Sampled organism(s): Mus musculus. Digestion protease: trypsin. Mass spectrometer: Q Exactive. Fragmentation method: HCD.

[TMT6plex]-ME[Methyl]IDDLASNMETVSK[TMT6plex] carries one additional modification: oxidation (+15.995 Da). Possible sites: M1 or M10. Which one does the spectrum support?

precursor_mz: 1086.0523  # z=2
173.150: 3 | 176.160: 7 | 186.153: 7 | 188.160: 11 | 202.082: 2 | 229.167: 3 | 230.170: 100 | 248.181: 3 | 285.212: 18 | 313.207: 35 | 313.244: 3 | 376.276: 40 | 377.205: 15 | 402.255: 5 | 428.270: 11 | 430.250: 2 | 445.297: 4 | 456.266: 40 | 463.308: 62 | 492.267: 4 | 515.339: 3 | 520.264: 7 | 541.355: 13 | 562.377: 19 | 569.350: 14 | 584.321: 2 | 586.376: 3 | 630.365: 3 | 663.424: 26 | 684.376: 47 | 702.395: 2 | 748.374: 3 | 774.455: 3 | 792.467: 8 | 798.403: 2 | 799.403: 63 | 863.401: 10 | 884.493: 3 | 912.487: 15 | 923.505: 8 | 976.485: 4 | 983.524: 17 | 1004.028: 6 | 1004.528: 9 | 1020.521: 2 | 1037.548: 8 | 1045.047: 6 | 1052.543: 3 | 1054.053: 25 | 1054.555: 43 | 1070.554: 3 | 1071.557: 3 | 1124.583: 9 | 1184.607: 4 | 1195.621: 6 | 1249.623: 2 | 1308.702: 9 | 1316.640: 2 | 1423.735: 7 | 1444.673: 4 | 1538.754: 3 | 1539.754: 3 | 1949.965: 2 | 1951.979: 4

Putting the modification on M1 matches b1 at 377.205, b5 at 863.401 and y10 at 1308.702; putting it on M10 does not. The answer is M1, corresponding to [TMT6plex]-M[Oxidation]E[Methyl]IDDLASNMETVSK[TMT6plex].

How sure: probable, 90%
Assigned peaks:
cleaved tag	230.170
y1	376.276
b1	377.205
y2-H2O	445.297
b2-CH4SO	456.266
y2	463.308
a2	492.267
b2	520.264
y3	562.377
b3-CH4SO	569.350
y4	663.424
b4-CH4SO	684.376
b4	748.374
y5-H2O	774.455
y5	792.467
b5-CH4SO	799.403
b5	863.401
b6-CH4SO	912.487
y6	923.505
b6	976.485
b7-CH4SO	983.524
y7-NH3	1020.521
y7	1037.548
p-CH4SO 2+	1054.053
p-CH4SO 2+ isotope	1054.555
b8-CH4SO	1070.554
b8-CH4SO isotope	1071.557
y8	1124.583
b9-CH4SO	1184.607
y9	1195.621
y10	1308.702
y11	1423.735
b11-CH4SO	1444.673
y12	1538.754
y12 isotope	1539.754